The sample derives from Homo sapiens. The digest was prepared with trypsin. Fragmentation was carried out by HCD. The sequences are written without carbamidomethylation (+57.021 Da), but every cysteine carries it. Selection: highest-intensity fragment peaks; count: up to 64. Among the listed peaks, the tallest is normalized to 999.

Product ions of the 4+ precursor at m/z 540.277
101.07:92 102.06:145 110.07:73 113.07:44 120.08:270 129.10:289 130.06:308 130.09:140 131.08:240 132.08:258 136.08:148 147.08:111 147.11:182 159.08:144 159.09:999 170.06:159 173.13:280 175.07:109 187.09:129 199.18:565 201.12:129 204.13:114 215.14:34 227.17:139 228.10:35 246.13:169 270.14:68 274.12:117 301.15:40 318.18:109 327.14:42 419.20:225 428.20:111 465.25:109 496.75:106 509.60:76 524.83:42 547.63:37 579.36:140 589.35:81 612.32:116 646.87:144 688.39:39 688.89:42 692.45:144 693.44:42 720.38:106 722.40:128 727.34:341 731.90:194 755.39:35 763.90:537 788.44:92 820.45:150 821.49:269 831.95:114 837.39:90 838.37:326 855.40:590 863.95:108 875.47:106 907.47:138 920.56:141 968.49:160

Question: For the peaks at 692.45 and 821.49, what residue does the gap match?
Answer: For a gap of 129.04, the match is glutamate (E), with residue mass 129.04.

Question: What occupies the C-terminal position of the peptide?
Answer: K, lysine.

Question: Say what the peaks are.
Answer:
mz,ion
102.06,imm E
129.10,y(1)-H2O
130.09,y(1)-NH3
131.08,a(2)
136.08,imm Y
147.11,y(1)
159.08,b(2)
159.09,imm W
327.14,b(3)-H2O
509.60,y(12) 3+
524.83,y(8) 2+
579.36,y(4)
589.35,y(9) 2+
646.87,y(10) 2+
688.39,y(11)-CH4SO 2+
688.89,y(11)-CH4SO 2+ isotope
692.45,y(5)
720.38,y(11) 2+
731.90,y(12)-CH4SO 2+
755.39,y(12)-NH3 2+
763.90,y(12) 2+
820.45,y(13) 2+
821.49,y(6)
863.95,y(14) 2+
907.47,y(15) 2+
920.56,y(7)

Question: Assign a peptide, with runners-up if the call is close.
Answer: ASWSSLSM(+15.99)DEKVELYRIK
Estimated confidence: 0.99

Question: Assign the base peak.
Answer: For m/z 159.09, the assignment is imm W: the immonium ion of tryptophan.

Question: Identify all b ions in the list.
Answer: b2.